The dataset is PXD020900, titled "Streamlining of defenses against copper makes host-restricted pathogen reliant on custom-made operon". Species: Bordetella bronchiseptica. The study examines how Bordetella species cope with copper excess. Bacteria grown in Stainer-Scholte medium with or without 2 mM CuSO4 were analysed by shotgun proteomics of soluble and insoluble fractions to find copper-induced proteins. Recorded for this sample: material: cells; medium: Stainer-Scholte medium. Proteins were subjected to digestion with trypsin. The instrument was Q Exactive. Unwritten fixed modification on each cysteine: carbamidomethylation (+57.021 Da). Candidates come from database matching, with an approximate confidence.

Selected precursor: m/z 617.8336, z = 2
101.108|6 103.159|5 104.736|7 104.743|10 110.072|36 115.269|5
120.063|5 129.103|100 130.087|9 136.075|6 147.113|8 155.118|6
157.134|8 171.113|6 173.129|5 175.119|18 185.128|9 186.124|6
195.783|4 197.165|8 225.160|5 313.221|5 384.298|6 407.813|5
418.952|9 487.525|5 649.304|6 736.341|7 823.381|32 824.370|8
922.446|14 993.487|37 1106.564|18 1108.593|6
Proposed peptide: KLAVSSTMGGGAR (99%)
Mods: none; Chemical formula: C50H91N17O17S; Matched intensity: 35%; Bond coverage: 7 of 12; Protein: Large ribosomal subunit protein uL1 (rplA, Q7WRE2); Neutral mass: 1233.653 Da; Order not fixed by the main ion series: T7-A12
Marked peaks: 101.108: a1, 175.119: y1, 225.160: b2-NH3, 313.221: b3, 649.304: y7, 736.341: y8, 823.381: y9, 922.446: y10, 993.487: y11, 1106.564: y12